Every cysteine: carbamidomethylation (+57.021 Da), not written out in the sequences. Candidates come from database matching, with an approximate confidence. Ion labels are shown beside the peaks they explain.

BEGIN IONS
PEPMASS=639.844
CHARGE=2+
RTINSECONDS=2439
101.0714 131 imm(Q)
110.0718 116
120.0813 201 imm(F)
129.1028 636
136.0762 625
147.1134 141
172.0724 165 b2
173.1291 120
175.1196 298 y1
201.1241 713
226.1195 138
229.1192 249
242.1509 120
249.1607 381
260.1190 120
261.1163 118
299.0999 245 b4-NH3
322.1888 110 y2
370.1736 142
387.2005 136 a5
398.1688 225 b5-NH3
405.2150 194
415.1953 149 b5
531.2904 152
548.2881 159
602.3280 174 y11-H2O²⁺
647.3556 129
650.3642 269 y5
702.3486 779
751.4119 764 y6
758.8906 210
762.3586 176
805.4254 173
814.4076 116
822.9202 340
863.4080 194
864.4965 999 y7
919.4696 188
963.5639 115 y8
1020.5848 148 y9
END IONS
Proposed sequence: GNSGVITSQIFR
Reliability: very high
Mods: none | Molecular formula: C55H91N17O18 | Calculated monoisotopic mass: 1277.6728 Da | Cleavages seen: 8 of 11
Probable second peptide in the scan: DLENGTVEIMR/2 at m/z 638.81, with 229.1192 b2 | 548.2881 y4 | 647.3556 y5 | 805.4254 y7 | 919.4696 y8

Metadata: Sample conditions: organism: mouse cecal microbiota; treatment: 100% U-13C glucose labelling; medium: deoxygenated M9 medium with 0.3 g/L sodium thioglycolate; setting: anaerobic incubation. Peptides were generated by digestion with trypsin. Recorded with HCD fragmentation (instrument: Orbitrap Fusion Lumos).